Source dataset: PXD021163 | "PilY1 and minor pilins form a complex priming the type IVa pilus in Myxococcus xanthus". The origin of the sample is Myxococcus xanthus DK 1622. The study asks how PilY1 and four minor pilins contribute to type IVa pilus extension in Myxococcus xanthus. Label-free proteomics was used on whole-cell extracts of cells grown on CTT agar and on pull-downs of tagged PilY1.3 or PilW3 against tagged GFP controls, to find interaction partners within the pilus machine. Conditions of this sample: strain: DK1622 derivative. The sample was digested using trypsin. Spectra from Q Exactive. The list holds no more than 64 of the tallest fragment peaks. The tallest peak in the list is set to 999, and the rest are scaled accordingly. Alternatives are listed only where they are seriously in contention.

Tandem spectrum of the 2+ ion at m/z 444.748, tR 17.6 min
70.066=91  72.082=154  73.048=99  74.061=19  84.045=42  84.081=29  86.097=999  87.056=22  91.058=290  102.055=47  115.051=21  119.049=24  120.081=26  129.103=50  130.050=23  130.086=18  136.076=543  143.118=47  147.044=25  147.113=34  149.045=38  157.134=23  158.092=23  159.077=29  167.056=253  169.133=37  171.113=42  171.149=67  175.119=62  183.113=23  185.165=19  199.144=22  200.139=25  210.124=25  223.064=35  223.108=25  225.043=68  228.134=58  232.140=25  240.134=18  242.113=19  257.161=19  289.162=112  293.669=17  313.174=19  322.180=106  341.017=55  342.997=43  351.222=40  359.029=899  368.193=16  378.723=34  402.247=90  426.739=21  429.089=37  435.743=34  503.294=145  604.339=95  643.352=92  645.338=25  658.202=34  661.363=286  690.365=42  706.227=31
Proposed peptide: GGLGTTLGGR
Conf.: firm, 99%
PTMs: none | Formula: C36H65N13O13 | Matched intensity: 40% | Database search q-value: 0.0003 | Protein's organism: Myxococcus xanthus | Measured neutral mass: 887.481 Da
Fragment annotation: 74.061 (immonium T), 86.097 (immonium L/I), 87.056 (a2), 115.051 (b2), 158.092 (y1-NH3), 175.119 (y1), 200.139 (a3), 210.124 (b3-H2O), 228.134 (b3), 232.140 (y2), 289.162 (y3), 293.669 (y6-H2O^2), 322.180 (y7-H2O^2), 368.193 (b5-H2O), 378.723 (y8-H2O^2), 402.247 (y4), 435.743 (p-H2O^2), 503.294 (y5), 604.339 (y6), 643.352 (y7-H2O), 661.363 (y7)